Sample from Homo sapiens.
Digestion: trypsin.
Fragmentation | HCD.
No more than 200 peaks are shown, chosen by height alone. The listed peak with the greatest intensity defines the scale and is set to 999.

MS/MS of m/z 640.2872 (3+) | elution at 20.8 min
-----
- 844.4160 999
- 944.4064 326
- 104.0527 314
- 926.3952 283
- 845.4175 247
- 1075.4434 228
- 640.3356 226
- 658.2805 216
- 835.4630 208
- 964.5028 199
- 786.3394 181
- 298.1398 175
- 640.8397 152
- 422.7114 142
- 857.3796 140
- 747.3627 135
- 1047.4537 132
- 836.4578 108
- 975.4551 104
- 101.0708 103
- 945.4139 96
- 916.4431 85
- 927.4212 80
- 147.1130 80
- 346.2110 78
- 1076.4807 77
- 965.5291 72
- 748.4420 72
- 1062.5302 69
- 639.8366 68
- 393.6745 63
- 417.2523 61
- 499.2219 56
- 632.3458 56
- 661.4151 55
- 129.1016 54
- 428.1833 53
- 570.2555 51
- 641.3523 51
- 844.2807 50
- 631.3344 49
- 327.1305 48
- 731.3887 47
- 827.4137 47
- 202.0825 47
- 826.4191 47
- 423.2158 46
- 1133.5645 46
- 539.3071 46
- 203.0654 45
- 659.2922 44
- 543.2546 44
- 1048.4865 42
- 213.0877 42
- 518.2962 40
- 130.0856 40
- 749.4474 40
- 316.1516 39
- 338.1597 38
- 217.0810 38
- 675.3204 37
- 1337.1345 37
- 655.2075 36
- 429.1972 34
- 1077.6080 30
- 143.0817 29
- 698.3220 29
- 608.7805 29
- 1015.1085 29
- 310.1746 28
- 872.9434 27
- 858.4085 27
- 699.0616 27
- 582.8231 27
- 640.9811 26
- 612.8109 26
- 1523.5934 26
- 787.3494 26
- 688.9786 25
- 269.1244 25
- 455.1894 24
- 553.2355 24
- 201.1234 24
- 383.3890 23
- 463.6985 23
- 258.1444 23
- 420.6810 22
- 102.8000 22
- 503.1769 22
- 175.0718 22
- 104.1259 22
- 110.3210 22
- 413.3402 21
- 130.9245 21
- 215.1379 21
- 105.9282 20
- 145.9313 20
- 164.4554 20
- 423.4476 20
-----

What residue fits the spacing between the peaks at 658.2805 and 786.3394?
The gap comes to 128.0589. The residue that fits is glutamine (Q), residue mass 128.0586.

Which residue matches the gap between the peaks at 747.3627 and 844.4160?
The step is 97.0533; proline (P) has residue mass 97.0528 and matches it.

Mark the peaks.
147.1130  y1
346.2110  y3
417.2523  y4
518.2962  y5
632.3458  y6
747.3627  y7
844.4160  y8
422.7114  y8(2+)
975.4551  y9
543.2546  b4
658.2805  b5
786.3394  b6
393.6745  b6(2+)
857.3796  b7
429.1972  b7(2+)
944.4064  b8
1075.4434  b9
129.1016  y1-H2O
130.0856  y1-NH3
258.1444  y2-NH3
826.4191  y8-H2O
420.6810  b7-NH3(2+)
926.3952  b8-H2O
463.6985  b8-H2O(2+)
1047.4537  a9
143.0817  internal AA
213.0877  internal PD
217.0810  internal TD
327.1305  internal PDN
570.2555  internal PDNTAA
101.0708  imm Q
104.0527  imm M
423.2158  y8(2+) 13C
787.3494  b6 13C
845.4175  y8 13C
945.4139  b8 13C

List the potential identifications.
[+42.0106]-ERNTDQASMPDNTAAQK, 99%